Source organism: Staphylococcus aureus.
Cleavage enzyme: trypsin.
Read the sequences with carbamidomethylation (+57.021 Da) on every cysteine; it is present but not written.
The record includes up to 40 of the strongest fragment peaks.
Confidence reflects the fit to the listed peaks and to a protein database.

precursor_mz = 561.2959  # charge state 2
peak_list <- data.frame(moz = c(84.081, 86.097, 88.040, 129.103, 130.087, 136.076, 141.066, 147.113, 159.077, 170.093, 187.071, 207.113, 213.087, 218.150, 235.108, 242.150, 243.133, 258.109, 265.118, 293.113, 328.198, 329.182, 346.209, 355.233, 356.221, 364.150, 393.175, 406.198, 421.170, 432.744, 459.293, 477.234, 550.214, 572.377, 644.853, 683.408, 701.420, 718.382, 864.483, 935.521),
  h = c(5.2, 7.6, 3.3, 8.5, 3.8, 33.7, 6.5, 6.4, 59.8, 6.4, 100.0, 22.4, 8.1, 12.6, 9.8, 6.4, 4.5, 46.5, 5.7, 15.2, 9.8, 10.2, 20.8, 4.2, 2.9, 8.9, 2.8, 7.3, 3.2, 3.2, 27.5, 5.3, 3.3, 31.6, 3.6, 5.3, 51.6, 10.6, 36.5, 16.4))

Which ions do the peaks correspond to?
y1 147.11, y2 218.15, y3 346.21, y4 459.29, y5 572.38, y6 701.42, y7 864.48, y7(2+) 432.74, y8 935.52, b2 187.07, b3 258.11, b4 421.17, b5 550.21, y1-18 129.10, y1-17 130.09, y3-18 328.20, y3-17 329.18, y6-18 683.41, a1 88.04, a2 159.08, a4 393.18, AY-28 internal 207.11, AY internal 235.11, IQ internal 242.15, EI internal 243.13, YE-28 internal 265.12, YE internal 293.11, IIQ internal 355.23, AYE internal 364.15, YEI internal 406.20, AYEI internal 477.23, imm(K-17) 84.08, imm(L/I) 86.10, imm(Y) 136.08

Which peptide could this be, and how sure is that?
1. DAAYEIIQAK: 99%

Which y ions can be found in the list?
y1, y2, y3, y4, y5, y6, y7 and y8.

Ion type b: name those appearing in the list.
b2, b3, b4 and b5.

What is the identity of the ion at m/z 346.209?
m/z 346.209: y3, the last 3 residues (QAK), charge 1+.